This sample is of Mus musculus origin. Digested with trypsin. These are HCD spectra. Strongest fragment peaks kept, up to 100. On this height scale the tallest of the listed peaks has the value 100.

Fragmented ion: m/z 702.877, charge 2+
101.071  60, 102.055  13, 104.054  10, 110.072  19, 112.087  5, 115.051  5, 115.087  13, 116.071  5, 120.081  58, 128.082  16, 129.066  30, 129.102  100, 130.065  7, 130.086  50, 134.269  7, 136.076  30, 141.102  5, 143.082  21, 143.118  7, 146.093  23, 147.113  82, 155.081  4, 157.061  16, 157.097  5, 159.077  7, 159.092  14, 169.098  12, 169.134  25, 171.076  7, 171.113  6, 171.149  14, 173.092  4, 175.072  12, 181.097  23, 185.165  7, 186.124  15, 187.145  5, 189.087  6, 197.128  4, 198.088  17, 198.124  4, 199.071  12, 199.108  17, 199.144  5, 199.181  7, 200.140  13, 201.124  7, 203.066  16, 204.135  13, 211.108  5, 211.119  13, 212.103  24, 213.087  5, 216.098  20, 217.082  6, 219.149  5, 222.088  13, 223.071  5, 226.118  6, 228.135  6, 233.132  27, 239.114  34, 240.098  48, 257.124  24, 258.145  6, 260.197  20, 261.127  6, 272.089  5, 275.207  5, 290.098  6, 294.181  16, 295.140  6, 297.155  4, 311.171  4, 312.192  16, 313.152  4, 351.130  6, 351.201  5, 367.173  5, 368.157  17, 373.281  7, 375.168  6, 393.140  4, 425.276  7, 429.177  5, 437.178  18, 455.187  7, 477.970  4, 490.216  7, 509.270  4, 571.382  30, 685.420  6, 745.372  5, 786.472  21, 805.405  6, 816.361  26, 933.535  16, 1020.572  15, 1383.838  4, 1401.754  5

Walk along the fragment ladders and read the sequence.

Precursor (2+) at m/z 702.877: neutral mass 1403.739 Da.

y series (read from the C-terminus; start 19.018, water plus a proton):
y1 147.113: +128.095 = K
y2 260.197: +113.084 = L/I
y3 373.281: +113.084 = L/I
y5 571.382: +198.101 = possibly P + T (order not shown)
y6 685.420: +114.038 = N
y7 786.472: +101.052 = T
y8 933.535: +147.063 = F
y9 1020.572: +87.037 = S
Interval from the last y ion to the full peptide (MH+): 384.17 = a stretch of undetermined residues

Combined: [384.17 Da]SFTN[198.101 Da]LLK. These steps give only the mass of each gap. Read L as L or I.

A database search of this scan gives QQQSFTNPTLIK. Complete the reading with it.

Gap 384.17 -> QQQ (384.176)
Gap 198.101 -> PT (198.100)
Peptide mass: 1403.741 Da (calculated).

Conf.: near certain, 99%
Peak identities:
m/z 147.113: y1
m/z 260.197: y2
m/z 373.281: y3
m/z 571.382: y5
m/z 685.420: y6
m/z 786.472: y7
m/z 933.535: y8
m/z 1020.572: y9
m/z 257.124: b2
m/z 129.102: y1-18
m/z 130.086: y1-17
m/z 239.114: b2-18
m/z 240.098: b2-17
m/z 367.173: b3-18
m/z 368.157: b3-17
m/z 455.187: b4-17
m/z 816.361: b7-18
m/z 101.071: a1
m/z 294.181: PTL-18 internal
m/z 295.140: TNP-18 internal
m/z 312.192: PTL internal
m/z 313.152: TNP internal
m/z 425.276: PTLI internal
m/z 120.081: imm(F)